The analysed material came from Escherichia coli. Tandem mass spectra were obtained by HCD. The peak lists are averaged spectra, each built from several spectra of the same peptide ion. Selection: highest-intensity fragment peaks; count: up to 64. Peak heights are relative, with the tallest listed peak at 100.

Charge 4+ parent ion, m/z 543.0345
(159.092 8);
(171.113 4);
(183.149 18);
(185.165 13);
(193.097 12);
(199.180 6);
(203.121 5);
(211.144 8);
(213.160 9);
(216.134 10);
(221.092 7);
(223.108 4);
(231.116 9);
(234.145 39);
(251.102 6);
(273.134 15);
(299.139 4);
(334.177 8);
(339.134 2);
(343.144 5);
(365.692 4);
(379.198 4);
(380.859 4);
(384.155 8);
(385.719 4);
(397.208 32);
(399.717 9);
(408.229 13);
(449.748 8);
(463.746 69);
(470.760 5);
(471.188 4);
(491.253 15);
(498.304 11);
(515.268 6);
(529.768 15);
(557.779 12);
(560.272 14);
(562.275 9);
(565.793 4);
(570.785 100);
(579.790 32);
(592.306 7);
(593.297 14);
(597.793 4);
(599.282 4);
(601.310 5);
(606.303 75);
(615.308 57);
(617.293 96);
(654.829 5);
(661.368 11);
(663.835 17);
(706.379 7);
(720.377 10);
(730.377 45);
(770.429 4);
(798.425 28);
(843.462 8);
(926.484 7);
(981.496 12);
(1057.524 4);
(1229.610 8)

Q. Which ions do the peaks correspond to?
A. 234.145 = y(2); 397.208 = y(3); 560.272 = y(4); 617.293 = y(5); 730.377 = y(6); 365.692 = y(6)²⁺; 843.462 = y(7); 470.760 = y(8)²⁺; 498.304 = b(4); 661.368 = b(5); 798.425 = b(6); 399.717 = b(6)²⁺; 926.484 = b(7); 463.746 = b(7)²⁺; 1057.524 = b(8); 579.790 = b(9)²⁺; 1229.610 = b(10); 615.308 = b(10)²⁺; 663.835 = b(11)²⁺; 720.377 = b(12)²⁺; 216.134 = y(2)-H2O; 379.198 = y(3)-H2O; 599.282 = y(5)-H2O; 570.785 = b(9)-H2O²⁺; 606.303 = b(10)-H2O²⁺; 654.829 = b(11)-H2O²⁺; 770.429 = a(6); 171.113 = int IG; 183.149 = int PL-CO; 185.165 = int LV-CO; 193.097 = int GY-CO; 211.144 = int PL; 213.160 = int LV; 221.092 = int GY; 223.108 = int YS-CO; 251.102 = int YS; 334.177 = int IGY; 384.155 = int GYY; 471.188 = int GYYS

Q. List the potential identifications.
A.
1. RLVEYHQMTAPLIGYYSK (0.99)

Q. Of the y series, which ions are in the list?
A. y2, y3, y4, y5, y6, y7 and y8.

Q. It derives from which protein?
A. Adenylate kinase (adk, P69441), residues 167 to 184.